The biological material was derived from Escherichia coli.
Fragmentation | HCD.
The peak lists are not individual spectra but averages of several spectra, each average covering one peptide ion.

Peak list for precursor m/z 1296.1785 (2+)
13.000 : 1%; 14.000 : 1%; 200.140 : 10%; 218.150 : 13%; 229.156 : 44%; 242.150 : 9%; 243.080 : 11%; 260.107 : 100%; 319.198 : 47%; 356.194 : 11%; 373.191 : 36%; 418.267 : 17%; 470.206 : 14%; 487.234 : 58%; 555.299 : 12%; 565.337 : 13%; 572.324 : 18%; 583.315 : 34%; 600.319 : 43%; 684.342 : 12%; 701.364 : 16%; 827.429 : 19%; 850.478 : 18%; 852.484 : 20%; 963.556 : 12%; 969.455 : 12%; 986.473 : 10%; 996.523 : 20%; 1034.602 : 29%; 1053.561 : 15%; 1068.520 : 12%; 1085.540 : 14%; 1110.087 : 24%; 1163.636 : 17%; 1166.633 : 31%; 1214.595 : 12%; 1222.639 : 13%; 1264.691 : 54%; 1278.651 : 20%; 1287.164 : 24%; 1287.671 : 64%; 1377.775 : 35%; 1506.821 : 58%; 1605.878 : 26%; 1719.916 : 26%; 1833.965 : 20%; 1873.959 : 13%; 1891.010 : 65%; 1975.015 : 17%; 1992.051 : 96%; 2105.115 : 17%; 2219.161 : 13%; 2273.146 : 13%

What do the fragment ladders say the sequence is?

For the precursor at m/z 1296.1785 in charge state 2+, the neutral mass is 2590.342 Da.

The y series is read from the C-terminus and starts from water plus a proton (19.018):
y2 218.150: +199.132 = a gap, perhaps A + K
y3 319.198: +101.048 = T
y4 418.267: +99.069 = V
y5 565.337: +147.070 = F
y7 850.478: +285.141 = a gap, perhaps E + R, or V + W
y8 963.556: +113.078 = L/I
y9 1034.602: +71.046 = A
y10 1163.636: +129.034 = E
y11 1264.691: +101.055 = T
y12 1377.775: +113.084 = L/I
y13 1506.821: +129.046 = E
y14 1605.878: +99.057 = V
y15 1719.916: +114.038 = N
y16 1833.965: +114.049 = N
y18 1992.051: +158.086 = a gap, perhaps A + S, or G + T
y19 2105.115: +113.064 = L/I
y20 2219.161: +114.046 = N
MH+ - last y ion: 372.19 = a gap of unknown composition

Reading the b ions from the N-terminus, with a proton (1.007) as the start:
b2 260.107: +259.100 = a gap, perhaps C + R, or M + Q
b3 373.191: +113.084 = L/I
b4 487.234: +114.043 = N
b5 600.319: +113.085 = L/I
b6 701.364: +101.045 = T
b ion 986.473: +285.109 = a gap of unknown composition
b ion 1085.540: +99.067 = V
b ion 1214.595: +129.055 = E

The complement of y 1833.965 lies 57.03 from b 701.364: G

Reading, N- to C-terminus: [259.100]LNLTGNNVELTEAL[285.141]FVT[199.132] (unresolved stretches are given as masses). L = Leu or Ile.

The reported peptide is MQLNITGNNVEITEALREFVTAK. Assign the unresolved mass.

Gap 259.100 -> MQ (259.099)
Gap 285.141 -> RE (285.144)
Gap 199.132 -> AK (199.132)
The peptide's calculated mass is 2590.342 Da.

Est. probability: 99%
Identified fragments: 200.140 (y(2)-H2O) | 218.150 (y(2)) | 242.150 (int QL) | 243.080 (b(2)-NH3) | 260.107 (b(2)) | 319.198 (y(3)) | 356.194 (int QLN) | 373.191 (b(3)) | 418.267 (y(4)) | 470.206 (b(4)-NH3) | 487.234 (b(4)) | 565.337 (y(5)) | 572.324 (a(5)) | 600.319 (b(5)) | 684.342 (b(6)-NH3) | 701.364 (b(6)) | 850.478 (y(7)) | 963.556 (y(8)) | 969.455 (b(9)-NH3) | 986.473 (b(9)) | 996.523 (y(18)^2+) | 1034.602 (y(9)) | 1068.520 (b(10)-NH3) | 1085.540 (b(10)) | 1110.087 (y(20)^2+) | 1163.636 (y(10)) | 1166.633 (y(21)^2+) | 1214.595 (b(11)) | 1264.691 (y(11)) | 1287.164 (parent-H2O^2+) | 1287.671 (parent-NH3^2+) | 1377.775 (y(12)) | 1506.821 (y(13)) | 1605.878 (y(14)) | 1719.916 (y(15)) | 1833.965 (y(16)) | 1873.959 (y(17)-NH3) | 1891.010 (y(17)) | 1975.015 (y(18)-NH3) | 1992.051 (y(18)) | 2105.115 (y(19)) | 2219.161 (y(20)) | 2273.146 (b(20))